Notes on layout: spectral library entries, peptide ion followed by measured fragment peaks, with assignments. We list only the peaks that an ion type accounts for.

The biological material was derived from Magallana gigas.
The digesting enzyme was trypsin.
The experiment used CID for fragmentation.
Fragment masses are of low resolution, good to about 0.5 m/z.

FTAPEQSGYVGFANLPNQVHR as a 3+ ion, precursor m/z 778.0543
> 302.2 <6> <b3-H2O>
> 671.9 <86> <y18^3>
> 695.6 <69> <y19^3>
> 750.6 <15> <y6>
> 757.9 <9> <y13^2>
> 863.5 <4> <y7>
> 1007.2 <100> <y18^2>
> 1042.7 <43> <y19^2>
P(correct): 99%

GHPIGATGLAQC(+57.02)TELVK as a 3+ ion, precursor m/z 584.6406
> 438.4 <14> <b10^2>
> 474.9 <10> <y8^2>
> 488.4 <4> <y4>
> 502.3 <14> <b11^2>
> 572.5 <10> <y5-NH3>
> 691.5 <8> <b8>
> 749.5 <13> <y6>
> 750.6 <4> <y6 isotope>
> 754.1 <16> <b15^2>
> 770.7 <12> <y15-H2O^2>
> 794.6 <19> <b16-H2O^2>
> 803.6 <100> <b16^2>
> 875.5 <4> <b10>
> 877.5 <13> <y7>
> 878.5 <5> <y7 isotope>
> 948.5 <4> <y8>
P(correct): 99%